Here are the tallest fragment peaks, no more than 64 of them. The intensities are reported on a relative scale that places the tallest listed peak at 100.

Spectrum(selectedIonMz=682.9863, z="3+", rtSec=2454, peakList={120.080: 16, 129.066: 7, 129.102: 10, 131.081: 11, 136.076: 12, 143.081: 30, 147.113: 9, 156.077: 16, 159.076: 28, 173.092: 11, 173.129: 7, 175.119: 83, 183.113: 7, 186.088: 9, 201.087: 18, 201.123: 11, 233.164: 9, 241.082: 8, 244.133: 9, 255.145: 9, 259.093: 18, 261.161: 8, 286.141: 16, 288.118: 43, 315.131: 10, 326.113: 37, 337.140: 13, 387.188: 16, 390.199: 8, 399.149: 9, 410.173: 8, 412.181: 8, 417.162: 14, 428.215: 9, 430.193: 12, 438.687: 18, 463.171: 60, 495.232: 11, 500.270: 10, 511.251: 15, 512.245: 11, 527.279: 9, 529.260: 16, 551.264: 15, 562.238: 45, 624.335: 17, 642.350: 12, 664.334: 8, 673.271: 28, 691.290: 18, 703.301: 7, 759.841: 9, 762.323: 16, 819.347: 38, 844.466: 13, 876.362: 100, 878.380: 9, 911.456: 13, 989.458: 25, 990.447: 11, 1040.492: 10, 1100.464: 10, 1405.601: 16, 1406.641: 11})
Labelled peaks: 175.119 y(1), 326.113 y(2), 463.171 y(3), 562.238 y(4), 691.290 y(5), 762.323 y(6), 819.347 y(7), 410.173 y(7)(2+), 876.362 y(8), 438.687 y(8)(2+), 989.458 y(9), 495.232 y(9)(2+), 1405.601 y(13), 703.301 y(13)(2+), 759.841 y(14)(2+), 143.081 b(2), 244.133 b(3), 430.193 b(5), 529.260 b(6), 642.350 b(7), 673.271 y(5)-18, 337.140 y(5)-18(2+), 1100.464 y(10)-18, 412.181 b(5)-18, 511.251 b(6)-18, 624.335 b(7)-18, 911.456 b(10)-18, 1040.492 b(11)-18, 129.066 int. GA, 131.081 int. TG-28, 159.076 int. TG, 173.092 int. AT, 173.129 int. IS-28, 183.113 int. IS-18, 186.088 int. GGA, 201.087 int. AE, 201.123 int. IS, 241.082 int. EE-18, 259.093 int. EE, 286.141 int. GEV, 288.118 int. TGE, 315.131 int. GGAE, 387.188 int. TGEV, 417.162 int. SAEE
Call: AATGEVISAEELGGAEVHC[+47.9847]R 90%
Chemical formula: C82H135N25O34S
Taxon: Legionella pneumophila
Stretches of unproven order: G4-E5, S8-E11

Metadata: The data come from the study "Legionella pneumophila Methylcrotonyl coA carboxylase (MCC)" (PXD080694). Species in the dataset: Legionella pneumophila subsp. pneumophila and Legionella pneumophila subsp. pneumophila str. Philadelphia 1. The sample: strain: Philadelphia 1 (ATCC 33152); extract: StrepXT affinity purification, SDS-PAGE gel band. Digestion of the proteins employed trypsin. Instrument for these spectra: Orbitrap Exploris 240.